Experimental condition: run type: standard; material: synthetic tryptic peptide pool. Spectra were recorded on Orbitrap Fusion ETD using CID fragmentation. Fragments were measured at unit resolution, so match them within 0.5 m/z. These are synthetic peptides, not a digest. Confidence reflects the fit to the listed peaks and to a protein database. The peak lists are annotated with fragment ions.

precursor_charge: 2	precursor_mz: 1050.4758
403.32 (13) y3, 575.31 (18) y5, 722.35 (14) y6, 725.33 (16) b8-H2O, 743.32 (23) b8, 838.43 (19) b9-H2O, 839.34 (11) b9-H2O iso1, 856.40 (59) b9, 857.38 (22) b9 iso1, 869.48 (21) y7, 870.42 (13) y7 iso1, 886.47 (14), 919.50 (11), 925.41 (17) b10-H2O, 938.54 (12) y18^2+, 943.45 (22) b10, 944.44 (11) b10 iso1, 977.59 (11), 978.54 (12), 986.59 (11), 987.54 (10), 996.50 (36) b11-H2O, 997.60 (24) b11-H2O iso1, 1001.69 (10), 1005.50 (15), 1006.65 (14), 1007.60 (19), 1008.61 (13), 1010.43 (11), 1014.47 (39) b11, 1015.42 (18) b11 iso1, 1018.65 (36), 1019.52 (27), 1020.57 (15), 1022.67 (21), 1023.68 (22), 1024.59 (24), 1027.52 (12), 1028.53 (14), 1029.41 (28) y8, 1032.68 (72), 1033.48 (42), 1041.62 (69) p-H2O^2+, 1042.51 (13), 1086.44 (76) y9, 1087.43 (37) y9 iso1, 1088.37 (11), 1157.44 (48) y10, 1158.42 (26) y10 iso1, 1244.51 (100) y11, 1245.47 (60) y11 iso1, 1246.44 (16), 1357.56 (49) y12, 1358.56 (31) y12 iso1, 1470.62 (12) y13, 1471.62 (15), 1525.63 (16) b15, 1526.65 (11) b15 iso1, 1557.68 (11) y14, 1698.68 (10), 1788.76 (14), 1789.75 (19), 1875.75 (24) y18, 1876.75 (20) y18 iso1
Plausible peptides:
1. HSGSSSSLLSAGC[Carbamidomethyl]FFGDEVR (very strong)
Modifications: carbamidomethylation on C13 | Calculated monoisotopic mass: 2098.9378 Da | Error: -0.4 ppm | Matched intensity: 66% | Backbone bonds with an ion: 12 of 19 | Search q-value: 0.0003 | Neutral mass: 2098.937 Da | Order not shown by the fragments: H1-S2, G3-S6, G16-D17, E18-R20